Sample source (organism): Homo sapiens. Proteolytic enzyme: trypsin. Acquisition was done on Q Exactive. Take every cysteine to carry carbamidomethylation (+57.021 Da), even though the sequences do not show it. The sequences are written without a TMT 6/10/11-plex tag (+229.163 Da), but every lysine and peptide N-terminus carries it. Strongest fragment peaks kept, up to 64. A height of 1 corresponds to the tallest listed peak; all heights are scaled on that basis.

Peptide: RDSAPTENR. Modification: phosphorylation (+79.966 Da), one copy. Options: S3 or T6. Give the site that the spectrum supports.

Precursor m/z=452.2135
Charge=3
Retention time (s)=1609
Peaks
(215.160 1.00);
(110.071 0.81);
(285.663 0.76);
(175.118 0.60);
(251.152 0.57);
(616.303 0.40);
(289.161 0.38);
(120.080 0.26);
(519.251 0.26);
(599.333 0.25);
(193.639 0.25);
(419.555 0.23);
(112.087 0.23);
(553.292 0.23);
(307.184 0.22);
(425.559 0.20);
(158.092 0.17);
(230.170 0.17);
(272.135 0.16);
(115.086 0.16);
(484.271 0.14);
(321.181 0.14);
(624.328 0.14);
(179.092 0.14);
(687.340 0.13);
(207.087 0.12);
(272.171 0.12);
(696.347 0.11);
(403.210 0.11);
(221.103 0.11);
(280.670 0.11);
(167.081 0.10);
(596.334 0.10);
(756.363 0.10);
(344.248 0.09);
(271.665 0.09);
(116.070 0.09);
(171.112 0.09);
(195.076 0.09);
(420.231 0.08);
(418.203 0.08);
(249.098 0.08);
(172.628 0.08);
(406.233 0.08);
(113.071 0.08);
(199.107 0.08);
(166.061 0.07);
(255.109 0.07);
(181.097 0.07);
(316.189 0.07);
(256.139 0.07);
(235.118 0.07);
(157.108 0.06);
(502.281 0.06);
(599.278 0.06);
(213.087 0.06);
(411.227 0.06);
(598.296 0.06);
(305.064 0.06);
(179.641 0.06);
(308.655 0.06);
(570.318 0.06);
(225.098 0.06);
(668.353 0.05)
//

Answer: S3 (RDS(ph)APTENR). When tested against y(4) at 519.251, y(5) at 616.303 and y(6) at 687.340, the placement at S3 holds and the placement at T6 does not.

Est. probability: 99%
Interpreted peaks: 285.663 b(3)-H3PO4 2+; 175.118 y(1); 251.152 b(2) 2+; 616.303 y(5); 289.161 y(2); 519.251 y(4); 193.639 b(1) 2+; 419.555 parent-H3PO4 3+; 112.087 immonium R-NH3; 158.092 y(1)-NH3; 230.170 tag ion; 272.135 y(2)-NH3; 484.271 b(2)-NH3; 321.181 b(4)-H3PO4 2+; 687.340 y(6); 756.363 y(7)-H3PO4; 171.112 PT-CO internal; 420.231 b(6)-H3PO4 2+; 418.203 y(3); 199.107 PT internal; 181.097 PT-H2O internal; 157.108 y(1)-H2O; 599.278 y(5)-NH3; 598.296 y(5)-H2O; 308.655 y(5) 2+; 570.318 b(3)-H3PO4